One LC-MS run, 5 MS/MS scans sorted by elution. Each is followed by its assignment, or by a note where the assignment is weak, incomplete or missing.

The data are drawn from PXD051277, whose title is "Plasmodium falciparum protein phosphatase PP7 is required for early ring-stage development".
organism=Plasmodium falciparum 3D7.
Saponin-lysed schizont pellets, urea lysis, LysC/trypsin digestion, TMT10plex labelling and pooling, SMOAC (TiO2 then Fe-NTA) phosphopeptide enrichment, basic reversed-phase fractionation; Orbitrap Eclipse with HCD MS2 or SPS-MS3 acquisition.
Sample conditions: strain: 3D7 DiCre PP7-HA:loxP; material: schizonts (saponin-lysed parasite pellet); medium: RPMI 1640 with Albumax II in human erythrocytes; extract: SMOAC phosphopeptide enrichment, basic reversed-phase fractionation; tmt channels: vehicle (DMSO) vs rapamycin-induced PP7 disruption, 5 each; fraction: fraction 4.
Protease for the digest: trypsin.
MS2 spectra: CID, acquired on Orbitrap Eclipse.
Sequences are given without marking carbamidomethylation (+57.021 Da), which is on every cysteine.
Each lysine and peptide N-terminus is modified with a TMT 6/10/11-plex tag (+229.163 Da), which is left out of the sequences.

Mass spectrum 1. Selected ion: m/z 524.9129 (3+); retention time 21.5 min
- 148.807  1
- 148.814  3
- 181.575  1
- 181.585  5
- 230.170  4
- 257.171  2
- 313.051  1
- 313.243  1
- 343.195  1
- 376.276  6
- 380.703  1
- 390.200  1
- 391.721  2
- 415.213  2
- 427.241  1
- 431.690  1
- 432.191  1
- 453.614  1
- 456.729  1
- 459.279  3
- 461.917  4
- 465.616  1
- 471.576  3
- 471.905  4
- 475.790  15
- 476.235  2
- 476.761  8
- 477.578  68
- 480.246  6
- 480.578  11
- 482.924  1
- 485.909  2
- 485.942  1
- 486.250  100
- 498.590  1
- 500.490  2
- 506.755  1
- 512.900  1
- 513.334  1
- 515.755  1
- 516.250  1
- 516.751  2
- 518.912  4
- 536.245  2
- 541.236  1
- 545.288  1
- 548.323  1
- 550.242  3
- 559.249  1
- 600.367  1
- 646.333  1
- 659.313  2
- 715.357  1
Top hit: NSNTS(+79.97)CSHK [fairly high, 90%]
Peak identities:
- 148.807  1 = unknown
- 148.814  3 = unknown
- 181.575  1 = unknown
- 181.585  5 = unknown
- 230.170  4 = whole tag
- 257.171  2 = y2++
- 313.051  1 = unknown
- 313.243  1 = unknown
- 343.195  1 = unknown
- 376.276  6 = y1
- 380.703  1 = y4++
- 390.200  1 = unknown
- 391.721  2 = unknown
- 415.213  2 = y5-H3PO4++
- 427.241  1 = unknown
- 431.690  1 = unknown
- 432.191  1 = unknown
- 453.614  1 = unknown
- 456.729  1 = unknown
- 459.279  3 = unknown
- 461.917  4 = unknown
- 465.616  1 = unknown
- 471.576  3 = unknown
- 471.905  4 = unknown
- 475.790  15 = unknown
- 476.235  2 = unknown
- 476.761  8 = unknown
- 477.578  68 = unknown
- 480.246  6 = unknown
- 480.578  11 = unknown
- 482.924  1 = unknown
- 485.909  2 = unknown
- 485.942  1 = unknown
- 486.250  100 = unknown
- 498.590  1 = unknown
- 500.490  2 = unknown
- 506.755  1 = unknown
- 512.900  1 = unknown
- 513.334  1 = y2
- 515.755  1 = unknown
- 516.250  1 = unknown
- 516.751  2 = unknown
- 518.912  4 = precursor-H2O+++
- 536.245  2 = unknown
- 541.236  1 = unknown
- 545.288  1 = b3
- 548.323  1 = unknown
- 550.242  3 = b8-H3PO4++
- 559.249  1 = unknown
- 600.367  1 = y3
- 646.333  1 = b4
- 659.313  2 = unknown
- 715.357  1 = b5-H3PO4

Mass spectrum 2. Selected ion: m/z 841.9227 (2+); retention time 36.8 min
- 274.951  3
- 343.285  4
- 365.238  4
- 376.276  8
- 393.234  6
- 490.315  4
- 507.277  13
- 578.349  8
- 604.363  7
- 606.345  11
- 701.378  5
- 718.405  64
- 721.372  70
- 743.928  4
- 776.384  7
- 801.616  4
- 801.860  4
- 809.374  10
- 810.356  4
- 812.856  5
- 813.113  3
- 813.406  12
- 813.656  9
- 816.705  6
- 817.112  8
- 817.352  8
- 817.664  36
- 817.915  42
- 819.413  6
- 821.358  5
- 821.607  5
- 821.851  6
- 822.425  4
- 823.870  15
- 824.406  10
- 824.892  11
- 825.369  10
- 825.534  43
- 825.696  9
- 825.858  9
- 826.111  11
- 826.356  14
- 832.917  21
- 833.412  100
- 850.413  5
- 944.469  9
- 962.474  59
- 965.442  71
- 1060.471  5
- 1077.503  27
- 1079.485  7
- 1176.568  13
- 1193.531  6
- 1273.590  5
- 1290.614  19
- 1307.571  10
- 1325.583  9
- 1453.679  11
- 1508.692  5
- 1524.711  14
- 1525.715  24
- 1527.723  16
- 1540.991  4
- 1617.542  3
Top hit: YNVDEDNNNK [high, 99%]
Peak identities:
- 274.951  3 = unknown
- 343.285  4 = unknown
- 365.238  4 = a1
- 376.276  8 = y1
- 393.234  6 = b1
- 490.315  4 = y2
- 507.277  13 = b2
- 578.349  8 = a3
- 604.363  7 = y3
- 606.345  11 = b3
- 701.378  5 = y4-NH3
- 718.405  64 = y4
- 721.372  70 = b4
- 743.928  4 = unknown
- 776.384  7 = unknown
- 801.616  4 = unknown
- 801.860  4 = unknown
- 809.374  10 = unknown
- 810.356  4 = unknown
- 812.856  5 = unknown
- 813.113  3 = unknown
- 813.406  12 = unknown
- 813.656  9 = unknown
- 816.705  6 = unknown
- 817.112  8 = unknown
- 817.352  8 = unknown
- 817.664  36 = unknown
- 817.915  42 = unknown
- 819.413  6 = unknown
- 821.358  5 = unknown
- 821.607  5 = unknown
- 821.851  6 = unknown
- 822.425  4 = a5
- 823.870  15 = unknown
- 824.406  10 = unknown
- 824.892  11 = unknown
- 825.369  10 = unknown
- 825.534  43 = unknown
- 825.696  9 = unknown
- 825.858  9 = unknown
- 826.111  11 = unknown
- 826.356  14 = unknown
- 832.917  21 = precursor-H2O++
- 833.412  100 = precursor-NH3++
- 850.413  5 = b5
- 944.469  9 = y6-H2O
- 962.474  59 = y6
- 965.442  71 = b6
- 1060.471  5 = y7-NH3
- 1077.503  27 = y7
- 1079.485  7 = b7
- 1176.568  13 = y8
- 1193.531  6 = b8
- 1273.590  5 = y9-NH3
- 1290.614  19 = y9
- 1307.571  10 = b9
- 1325.583  9 = unknown
- 1453.679  11 = unknown
- 1508.692  5 = unknown
- 1524.711  14 = unknown
- 1525.715  24 = unknown
- 1527.723  16 = unknown
- 1540.991  4 = unknown
- 1617.542  3 = unknown

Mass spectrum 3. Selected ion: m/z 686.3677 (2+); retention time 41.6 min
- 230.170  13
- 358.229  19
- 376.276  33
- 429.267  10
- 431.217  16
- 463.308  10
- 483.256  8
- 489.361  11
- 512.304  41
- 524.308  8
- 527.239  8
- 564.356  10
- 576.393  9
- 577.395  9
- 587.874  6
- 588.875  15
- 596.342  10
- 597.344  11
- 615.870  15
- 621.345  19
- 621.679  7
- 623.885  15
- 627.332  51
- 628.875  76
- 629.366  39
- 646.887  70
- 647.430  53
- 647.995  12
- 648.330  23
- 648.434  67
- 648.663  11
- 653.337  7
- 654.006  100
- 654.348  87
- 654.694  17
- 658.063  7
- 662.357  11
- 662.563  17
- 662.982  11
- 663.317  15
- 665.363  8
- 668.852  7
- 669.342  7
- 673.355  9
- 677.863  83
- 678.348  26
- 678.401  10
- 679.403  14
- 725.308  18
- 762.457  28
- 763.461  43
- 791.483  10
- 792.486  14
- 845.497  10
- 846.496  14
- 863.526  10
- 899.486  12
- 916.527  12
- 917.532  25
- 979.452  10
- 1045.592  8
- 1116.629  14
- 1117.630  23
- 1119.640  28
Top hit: QAT(+79.97)DASIK [high, 99%]
Peak identities:
- 230.170  13 = whole tag
- 358.229  19 = b1
- 376.276  33 = y1
- 429.267  10 = b2
- 431.217  16 = unknown
- 463.308  10 = unknown
- 483.256  8 = unknown
- 489.361  11 = y2
- 512.304  41 = b3-H3PO4
- 524.308  8 = unknown
- 527.239  8 = unknown
- 564.356  10 = unknown
- 576.393  9 = y3
- 577.395  9 = unknown
- 587.874  6 = unknown
- 588.875  15 = unknown
- 596.342  10 = unknown
- 597.344  11 = unknown
- 615.870  15 = unknown
- 621.345  19 = unknown
- 621.679  7 = unknown
- 623.885  15 = unknown
- 627.332  51 = b4-H3PO4
- 628.875  76 = unknown
- 629.366  39 = unknown
- 646.887  70 = unknown
- 647.430  53 = y4
- 647.995  12 = unknown
- 648.330  23 = unknown
- 648.434  67 = unknown
- 648.663  11 = unknown
- 653.337  7 = unknown
- 654.006  100 = unknown
- 654.348  87 = unknown
- 654.694  17 = unknown
- 658.063  7 = unknown
- 662.357  11 = unknown
- 662.563  17 = unknown
- 662.982  11 = unknown
- 663.317  15 = unknown
- 665.363  8 = unknown
- 668.852  7 = unknown
- 669.342  7 = unknown
- 673.355  9 = unknown
- 677.863  83 = unknown
- 678.348  26 = unknown
- 678.401  10 = unknown
- 679.403  14 = unknown
- 725.308  18 = b4
- 762.457  28 = y5
- 763.461  43 = unknown
- 791.483  10 = unknown
- 792.486  14 = unknown
- 845.497  10 = y6-H3PO4
- 846.496  14 = unknown
- 863.526  10 = unknown
- 899.486  12 = unknown
- 916.527  12 = y7-H3PO4
- 917.532  25 = unknown
- 979.452  10 = unknown
- 1045.592  8 = unknown
- 1116.629  14 = unknown
- 1117.630  23 = unknown
- 1119.640  28 = unknown

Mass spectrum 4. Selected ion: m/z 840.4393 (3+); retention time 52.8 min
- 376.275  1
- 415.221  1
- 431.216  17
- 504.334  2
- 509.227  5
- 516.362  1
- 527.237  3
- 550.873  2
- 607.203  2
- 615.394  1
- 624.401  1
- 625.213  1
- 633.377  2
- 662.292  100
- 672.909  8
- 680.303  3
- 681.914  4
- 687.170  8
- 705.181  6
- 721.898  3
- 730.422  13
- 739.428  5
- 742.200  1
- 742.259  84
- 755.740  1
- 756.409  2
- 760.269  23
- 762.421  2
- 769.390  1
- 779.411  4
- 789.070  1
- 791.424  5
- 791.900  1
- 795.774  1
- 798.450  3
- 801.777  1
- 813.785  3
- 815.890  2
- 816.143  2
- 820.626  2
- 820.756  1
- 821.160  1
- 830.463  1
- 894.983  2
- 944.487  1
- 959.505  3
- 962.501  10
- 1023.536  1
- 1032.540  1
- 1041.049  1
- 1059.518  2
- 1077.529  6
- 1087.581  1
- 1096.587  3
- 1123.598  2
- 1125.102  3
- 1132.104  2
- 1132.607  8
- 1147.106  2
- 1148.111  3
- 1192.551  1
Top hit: SKKS(+79.97)EDDAEEEQK [medium, 80%]; alternatively S(+79.97)KKSEDDAEEEQK [very low, 20%]
Peak identities (top candidate):
- 376.275  1 = y1
- 415.221  1 = unknown
- 431.216  17 = unknown
- 504.334  2 = y2
- 509.227  5 = unknown
- 516.362  1 = b3++
- 527.237  3 = unknown
- 550.873  2 = b4-H3PO4++
- 607.203  2 = unknown
- 615.394  1 = b5-H3PO4++
- 624.401  1 = unknown
- 625.213  1 = unknown
- 633.377  2 = y3
- 662.292  100 = unknown
- 672.909  8 = b6-H3PO4++
- 680.303  3 = unknown
- 681.914  4 = unknown
- 687.170  8 = unknown
- 705.181  6 = unknown
- 721.898  3 = b6++
- 730.422  13 = b7-H3PO4++
- 739.428  5 = unknown
- 742.200  1 = unknown
- 742.259  84 = unknown
- 755.740  1 = unknown
- 756.409  2 = unknown
- 760.269  23 = unknown
- 762.421  2 = y4
- 769.390  1 = unknown
- 779.411  4 = b7++
- 789.070  1 = unknown
- 791.424  5 = unknown
- 791.900  1 = unknown
- 795.774  1 = unknown
- 798.450  3 = unknown
- 801.777  1 = unknown
- 813.785  3 = unknown
- 815.890  2 = unknown
- 816.143  2 = unknown
- 820.626  2 = unknown
- 820.756  1 = unknown
- 821.160  1 = unknown
- 830.463  1 = b9-H3PO4++
- 894.983  2 = b10-H3PO4++
- 944.487  1 = y6-H2O
- 959.505  3 = b11-H3PO4++
- 962.501  10 = y6
- 1023.536  1 = b12-H3PO4++
- 1032.540  1 = unknown
- 1041.049  1 = unknown
- 1059.518  2 = y7-H2O
- 1077.529  6 = y7
- 1087.581  1 = unknown
- 1096.587  3 = unknown
- 1123.598  2 = unknown
- 1125.102  3 = unknown
- 1132.104  2 = unknown
- 1132.607  8 = unknown
- 1147.106  2 = unknown
- 1148.111  3 = unknown
- 1192.551  1 = y8

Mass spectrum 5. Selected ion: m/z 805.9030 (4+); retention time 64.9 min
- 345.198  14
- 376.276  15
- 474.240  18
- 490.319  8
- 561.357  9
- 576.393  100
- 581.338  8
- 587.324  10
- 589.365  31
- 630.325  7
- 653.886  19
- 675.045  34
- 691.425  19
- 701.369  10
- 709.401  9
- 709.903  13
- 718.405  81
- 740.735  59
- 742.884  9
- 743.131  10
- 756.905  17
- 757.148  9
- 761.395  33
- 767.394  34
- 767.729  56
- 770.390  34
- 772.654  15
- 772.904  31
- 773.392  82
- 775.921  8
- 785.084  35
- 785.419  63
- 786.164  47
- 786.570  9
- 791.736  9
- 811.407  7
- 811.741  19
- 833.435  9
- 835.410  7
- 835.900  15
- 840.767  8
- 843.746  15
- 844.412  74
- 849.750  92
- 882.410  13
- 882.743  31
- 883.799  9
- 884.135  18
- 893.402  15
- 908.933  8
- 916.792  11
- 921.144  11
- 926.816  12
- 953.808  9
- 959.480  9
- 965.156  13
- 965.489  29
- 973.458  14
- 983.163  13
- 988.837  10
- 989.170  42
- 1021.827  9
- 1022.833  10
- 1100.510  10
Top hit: DEINS(+79.97)SNEKDDEEKEDSLK [medium, 75%]; alternatively DEINSS(+79.97)NEKDDEEKEDSLK [very low, 25%]
Peak identities (top candidate):
- 345.198  14 = b1
- 376.276  15 = y1
- 474.240  18 = b2
- 490.319  8 = unknown
- 561.357  9 = unknown
- 576.393  100 = y3
- 581.338  8 = unknown
- 587.324  10 = b3
- 589.365  31 = y6++
- 630.325  7 = unknown
- 653.886  19 = y7++
- 675.045  34 = y11+++
- 691.425  19 = y4
- 701.369  10 = b4
- 709.401  9 = y8-H2O++
- 709.903  13 = y8-H2O++ M+1
- 718.405  81 = y8++
- 740.735  59 = unknown
- 742.884  9 = unknown
- 743.131  10 = unknown
- 756.905  17 = unknown
- 757.148  9 = unknown
- 761.395  33 = unknown
- 767.394  34 = unknown
- 767.729  56 = unknown
- 770.390  34 = b5-H3PO4
- 772.654  15 = unknown
- 772.904  31 = unknown
- 773.392  82 = unknown
- 775.921  8 = y9++
- 785.084  35 = y14+++
- 785.419  63 = y14+++ M+1
- 786.164  47 = unknown
- 786.570  9 = unknown
- 791.736  9 = unknown
- 811.407  7 = unknown
- 811.741  19 = unknown
- 833.435  9 = y10++
- 835.410  7 = unknown
- 835.900  15 = unknown
- 840.767  8 = unknown
- 843.746  15 = unknown
- 844.412  74 = b11-H3PO4++
- 849.750  92 = unknown
- 882.410  13 = b16+++
- 882.743  31 = b16+++ M+1
- 883.799  9 = unknown
- 884.135  18 = unknown
- 893.402  15 = b11++
- 908.933  8 = b12-H3PO4++
- 916.792  11 = unknown
- 921.144  11 = unknown
- 926.816  12 = unknown
- 953.808  9 = unknown
- 959.480  9 = y18+++
- 965.156  13 = unknown
- 965.489  29 = unknown
- 973.458  14 = b13-H3PO4++
- 983.163  13 = unknown
- 988.837  10 = unknown
- 989.170  42 = unknown
- 1021.827  9 = unknown
- 1022.833  10 = unknown
- 1100.510  10 = b8-H3PO4